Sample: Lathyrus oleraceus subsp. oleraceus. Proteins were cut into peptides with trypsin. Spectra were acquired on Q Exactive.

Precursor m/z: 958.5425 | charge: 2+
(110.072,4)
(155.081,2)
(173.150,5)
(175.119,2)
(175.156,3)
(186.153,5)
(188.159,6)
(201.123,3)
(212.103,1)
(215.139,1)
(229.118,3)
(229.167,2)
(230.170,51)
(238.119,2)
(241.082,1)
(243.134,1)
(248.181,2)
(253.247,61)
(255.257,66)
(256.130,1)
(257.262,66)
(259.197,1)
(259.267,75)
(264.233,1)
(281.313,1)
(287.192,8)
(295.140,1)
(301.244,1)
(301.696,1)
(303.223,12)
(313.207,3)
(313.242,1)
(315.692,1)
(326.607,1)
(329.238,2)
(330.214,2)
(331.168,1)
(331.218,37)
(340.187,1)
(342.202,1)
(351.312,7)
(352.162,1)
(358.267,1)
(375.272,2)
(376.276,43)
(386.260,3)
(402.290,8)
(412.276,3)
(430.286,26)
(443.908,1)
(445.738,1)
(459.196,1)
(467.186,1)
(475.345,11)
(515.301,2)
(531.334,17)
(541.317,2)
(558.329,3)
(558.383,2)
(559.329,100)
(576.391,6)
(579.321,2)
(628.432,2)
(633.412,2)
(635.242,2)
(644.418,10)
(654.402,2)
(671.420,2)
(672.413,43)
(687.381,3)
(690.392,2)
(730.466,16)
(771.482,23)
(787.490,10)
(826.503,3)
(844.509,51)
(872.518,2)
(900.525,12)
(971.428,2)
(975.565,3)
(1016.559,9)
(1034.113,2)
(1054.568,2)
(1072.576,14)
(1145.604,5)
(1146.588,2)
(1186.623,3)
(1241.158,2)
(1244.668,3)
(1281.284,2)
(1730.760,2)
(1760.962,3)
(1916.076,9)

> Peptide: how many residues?
15 residues in total.

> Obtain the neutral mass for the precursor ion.
The m/z less the proton mass (1.00728), all multiplied by 2, is 1915.070 Da.

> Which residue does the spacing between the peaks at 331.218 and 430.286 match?
Between the peaks lies a gap of 99.068, matching valine (V), for which the residue mass is 99.068.

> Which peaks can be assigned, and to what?
y1 (376.28); y2 (475.35); y3 (576.39); y4 (633.41); y5 (730.47); y6 (787.49); y7 (844.51); y9 (1016.56); y10 (1145.60); y11 (1244.67); b1 (331.22); b2 (430.29); b3 (559.33); b4 (672.41); b5 (771.48); b6 (900.53); b8 (1072.58); b10 (1186.62); y1-H2O (358.27); y3-H2O (558.38); y7-H2O (826.50); b2-H2O (412.28); b3-H2O (541.32); b4-H2O (654.40); b8-H2O (1054.57); a1 (303.22); a2 (402.29); a3 (531.33); a4 (644.42); precursor (1916.08); int GP (155.08); int TV (201.12); int GGP (212.10); int EI-CO (215.14); int VE (229.12); int PGT-H2O (238.12); int EI (243.13); int PGT (256.13); int VEI (342.20); intact tag (230.17)

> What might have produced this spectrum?
(tmt)-TVEIVEGN(deam)GGPGTVK(tmt) (confident, 99%)

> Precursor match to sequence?
The calculated m/z comes out at 958.5407, for an error of +1.9 ppm.

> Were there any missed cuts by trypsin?
Missed cleavages: none.

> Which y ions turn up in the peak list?
y1, y2, y3, y4, y5, y6, y7, y9, y10 and y11.